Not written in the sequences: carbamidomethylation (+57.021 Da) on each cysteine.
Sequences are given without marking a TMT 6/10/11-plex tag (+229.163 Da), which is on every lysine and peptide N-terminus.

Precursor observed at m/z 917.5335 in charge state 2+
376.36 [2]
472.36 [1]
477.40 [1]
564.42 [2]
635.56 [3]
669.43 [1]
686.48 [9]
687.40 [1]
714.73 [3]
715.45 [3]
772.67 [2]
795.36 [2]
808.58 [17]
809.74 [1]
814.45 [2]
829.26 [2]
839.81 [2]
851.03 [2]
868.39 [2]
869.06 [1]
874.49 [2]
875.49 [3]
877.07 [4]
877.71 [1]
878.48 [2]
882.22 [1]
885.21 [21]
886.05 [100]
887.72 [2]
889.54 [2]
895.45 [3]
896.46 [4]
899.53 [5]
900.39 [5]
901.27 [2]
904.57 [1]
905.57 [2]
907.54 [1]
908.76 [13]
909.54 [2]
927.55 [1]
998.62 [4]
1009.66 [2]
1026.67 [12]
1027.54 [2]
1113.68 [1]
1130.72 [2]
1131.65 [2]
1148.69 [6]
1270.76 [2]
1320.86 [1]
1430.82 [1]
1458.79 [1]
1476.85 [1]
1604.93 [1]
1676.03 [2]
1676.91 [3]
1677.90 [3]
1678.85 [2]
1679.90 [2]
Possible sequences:
- QRGDQLVPFSTK (confidence 99%)
Mods: only the fixed ones
Monoisotopic mass: 1833.0514 Da
Error: +0.6 ppm
Bonds covered: 2 of 11
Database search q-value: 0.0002
Precursor neutral mass: 1833.052 Da
Residues whose order the peaks leave open: Q1-D4, Q5-V7, P8-K12
Peak annotations: b4 at 686.48 | b4 iso1 at 687.40 | y5 at 808.58 | y5 iso1 at 809.74 | a6 at 899.53 | parent-H2O²⁺ at 908.76 | a7 at 998.62 | b7-NH3 at 1009.66 | b7 at 1026.67 | b7 iso1 at 1027.54 | y8-NH3 at 1131.65 | y8 at 1148.69

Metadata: Sample from Homo sapiens. Protease: trypsin. The fragmentation method was CID, and the measurements were made on Orbitrap Fusion Lumos. MS2 resolution: low (0.5 m/z tolerance).